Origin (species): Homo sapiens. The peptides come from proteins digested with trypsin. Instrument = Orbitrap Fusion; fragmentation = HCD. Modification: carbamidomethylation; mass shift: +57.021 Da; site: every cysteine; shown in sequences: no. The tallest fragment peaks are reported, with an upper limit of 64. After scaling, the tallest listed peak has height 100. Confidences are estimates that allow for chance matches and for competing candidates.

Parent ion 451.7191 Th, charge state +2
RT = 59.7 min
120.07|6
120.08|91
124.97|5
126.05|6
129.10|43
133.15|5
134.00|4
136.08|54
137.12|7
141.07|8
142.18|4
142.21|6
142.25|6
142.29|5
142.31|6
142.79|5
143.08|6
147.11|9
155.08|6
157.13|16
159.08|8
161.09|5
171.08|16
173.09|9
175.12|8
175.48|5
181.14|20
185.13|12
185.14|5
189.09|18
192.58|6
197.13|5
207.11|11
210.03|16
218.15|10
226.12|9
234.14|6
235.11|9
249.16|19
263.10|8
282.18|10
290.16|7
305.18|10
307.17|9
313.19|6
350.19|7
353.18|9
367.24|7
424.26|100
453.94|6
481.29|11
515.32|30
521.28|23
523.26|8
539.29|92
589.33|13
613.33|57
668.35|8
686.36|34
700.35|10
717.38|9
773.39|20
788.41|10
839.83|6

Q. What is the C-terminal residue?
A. It is arginine (R).

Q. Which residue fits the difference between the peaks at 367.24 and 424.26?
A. A gap of 57.02 fits glycine (G), residue mass 57.02.

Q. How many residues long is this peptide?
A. Number of residues: 8.

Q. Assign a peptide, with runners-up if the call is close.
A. ESFDGSVR(+6) (99%)

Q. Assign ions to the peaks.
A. 181.14 [y1] | 367.24 [y3] | 424.26 [y4] | 539.29 [y5] | 686.36 [y6] | 773.39 [y7] | 521.28 [y5-H2O] | 668.35 [y6-H2O] | 189.09 [a2] | 207.11 [internal-SF-CO] | 235.11 [internal-SF] | 263.10 [internal-FD] | 120.08 [F immonium]

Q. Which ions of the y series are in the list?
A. y1, y3, y4, y5, y6 and y7.

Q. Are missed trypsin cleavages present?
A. None were missed.

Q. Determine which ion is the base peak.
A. m/z 424.26 corresponds to y4, i.e. the last 4 residues (GSVR), charge 1+.

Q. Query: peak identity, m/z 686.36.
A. m/z: 686.36 | Ion: y6 | Description: the last 6 residues (FDGSVR), charge 1+